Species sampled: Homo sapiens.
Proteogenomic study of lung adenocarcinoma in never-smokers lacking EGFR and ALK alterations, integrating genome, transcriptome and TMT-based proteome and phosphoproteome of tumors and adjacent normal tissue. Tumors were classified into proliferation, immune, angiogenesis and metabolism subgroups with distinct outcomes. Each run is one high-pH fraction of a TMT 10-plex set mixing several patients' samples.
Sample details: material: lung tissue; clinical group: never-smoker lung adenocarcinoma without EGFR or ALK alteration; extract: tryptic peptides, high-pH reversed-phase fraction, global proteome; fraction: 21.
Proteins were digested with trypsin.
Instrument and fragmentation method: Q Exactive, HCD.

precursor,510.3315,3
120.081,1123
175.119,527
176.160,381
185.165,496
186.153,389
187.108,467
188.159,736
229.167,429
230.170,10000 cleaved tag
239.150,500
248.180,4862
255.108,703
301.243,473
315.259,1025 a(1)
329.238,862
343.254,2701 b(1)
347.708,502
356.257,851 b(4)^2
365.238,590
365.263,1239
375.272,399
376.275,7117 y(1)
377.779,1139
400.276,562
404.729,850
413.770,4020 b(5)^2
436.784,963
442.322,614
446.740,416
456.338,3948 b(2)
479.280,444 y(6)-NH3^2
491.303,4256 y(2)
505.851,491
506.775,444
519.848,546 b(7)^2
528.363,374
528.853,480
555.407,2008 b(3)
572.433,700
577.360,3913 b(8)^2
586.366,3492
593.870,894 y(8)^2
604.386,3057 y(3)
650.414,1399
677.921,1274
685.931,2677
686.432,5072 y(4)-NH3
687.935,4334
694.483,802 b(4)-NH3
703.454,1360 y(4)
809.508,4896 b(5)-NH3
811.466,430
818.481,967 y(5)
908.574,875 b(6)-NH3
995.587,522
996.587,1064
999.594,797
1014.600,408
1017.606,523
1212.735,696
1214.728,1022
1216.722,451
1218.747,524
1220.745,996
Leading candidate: [+229.1629]-LLVRDVLDK[+229.1629] (prob. 99%)
Elemental formula: C64[13C]8H127N15[15N]2O18
Monoisotopic mass: 1527.9754 Da
Error: -1.8 ppm
Explained intensity: 58%
Cleavages seen: 8 of 8
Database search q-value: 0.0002
Protein match: Interferon-induced helicase C domain-containing protein 1 (IFIH1, Q9BYX4)
Organism: Homo sapiens